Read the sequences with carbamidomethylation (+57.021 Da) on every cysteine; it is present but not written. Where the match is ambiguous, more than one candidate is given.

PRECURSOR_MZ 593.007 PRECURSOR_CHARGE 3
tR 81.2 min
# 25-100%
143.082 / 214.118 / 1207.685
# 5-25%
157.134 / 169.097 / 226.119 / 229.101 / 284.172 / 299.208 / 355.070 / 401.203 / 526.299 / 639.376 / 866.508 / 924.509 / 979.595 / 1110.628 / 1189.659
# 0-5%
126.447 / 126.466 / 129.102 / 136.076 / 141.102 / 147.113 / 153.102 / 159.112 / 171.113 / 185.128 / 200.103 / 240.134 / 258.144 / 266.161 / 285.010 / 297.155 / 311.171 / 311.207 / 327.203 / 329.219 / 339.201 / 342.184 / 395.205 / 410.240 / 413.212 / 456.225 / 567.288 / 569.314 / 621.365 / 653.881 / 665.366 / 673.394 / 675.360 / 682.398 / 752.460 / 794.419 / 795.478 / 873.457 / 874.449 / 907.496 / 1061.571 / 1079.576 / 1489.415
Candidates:
* AAAIGSVPMINLLLEHK: confident
Modifications: none
Calculated mass: 1775.9968 Da
Share of listed intensity explained: 78%
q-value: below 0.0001
Protein: Uncharacterized protein (SMACR_00483, A0A8S8ZWY2)
Location: 153-169
Taxon: Sordaria macrospora
Observed mass: 1775.999 Da
Order not fixed by the main ion series: G5-S6
Ion assignments:
y1	147.11
y2	284.17
y3	413.21
y4	526.30
y5	639.38
y6	752.46
y7	866.51
y8	979.60
y9	1110.63
y10	1207.69
y11^2+	653.88
b2	143.08
b3	214.12
b4	327.20
y1-H2O	129.10
y2-H2O	266.16
y3-H2O	395.21
y5-H2O	621.37
y10-H2O	1189.66
a4	299.21
int AI-CO	157.13
int IG	171.11
int AI	185.13
int PM	229.10
int IGS-H2O	240.13
int IGS	258.14
int PMI	342.18
int PMIN	456.23
int PMINL	569.31
int PMINLL	682.40

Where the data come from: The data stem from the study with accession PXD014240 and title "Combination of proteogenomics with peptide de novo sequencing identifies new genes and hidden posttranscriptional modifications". Sample organism: Sordaria macrospora. Proteolytic enzyme: trypsin.